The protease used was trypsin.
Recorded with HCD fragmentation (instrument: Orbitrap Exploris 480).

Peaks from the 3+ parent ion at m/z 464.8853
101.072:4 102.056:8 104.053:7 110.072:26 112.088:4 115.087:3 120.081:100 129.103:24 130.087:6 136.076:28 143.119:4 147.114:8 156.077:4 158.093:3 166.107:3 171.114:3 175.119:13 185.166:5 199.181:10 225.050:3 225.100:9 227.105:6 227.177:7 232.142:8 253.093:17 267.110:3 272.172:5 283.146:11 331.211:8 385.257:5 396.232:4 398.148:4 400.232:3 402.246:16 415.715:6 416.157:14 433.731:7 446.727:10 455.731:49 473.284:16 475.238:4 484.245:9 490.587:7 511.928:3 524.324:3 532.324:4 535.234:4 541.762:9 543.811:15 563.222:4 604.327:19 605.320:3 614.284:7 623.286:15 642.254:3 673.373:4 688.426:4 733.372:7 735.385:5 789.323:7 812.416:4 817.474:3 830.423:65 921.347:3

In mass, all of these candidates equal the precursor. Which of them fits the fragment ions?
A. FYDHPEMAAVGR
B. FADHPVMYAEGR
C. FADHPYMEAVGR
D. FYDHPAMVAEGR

FYDHPEMAAVGR, choice A. Counting the matched b and y ions gives 15 for A, 3 for B, 6 for C and 9 for D.

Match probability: 99%
Identified fragments:
- y1, 175.12
- y2, 232.14
- y3, 331.21
- y3^2, 166.11
- y4, 402.25
- y5, 473.28
- y6, 604.33
- y7, 733.37
- y8, 830.42
- y8^2, 415.72
- y9^2, 484.25
- y10^2, 541.76
- y11^2, 623.29
- b4, 563.22
- b6, 789.32
- y1-NH3, 158.09
- y8-H2O, 812.42
- y9-H2O^2, 475.24
- y11-H2O^2, 614.28
- a2, 283.15
- a4, 535.23
- AV-CO internal, 143.12
- AV internal, 171.11
- DH-CO internal, 225.10
- PE internal, 227.11
- DH internal, 253.09
- YDH internal, 416.16
- immonium E, 102.06
- immonium M, 104.05
- immonium H, 110.07
- immonium R-NH3, 112.09
- immonium F, 120.08
- immonium Y, 136.08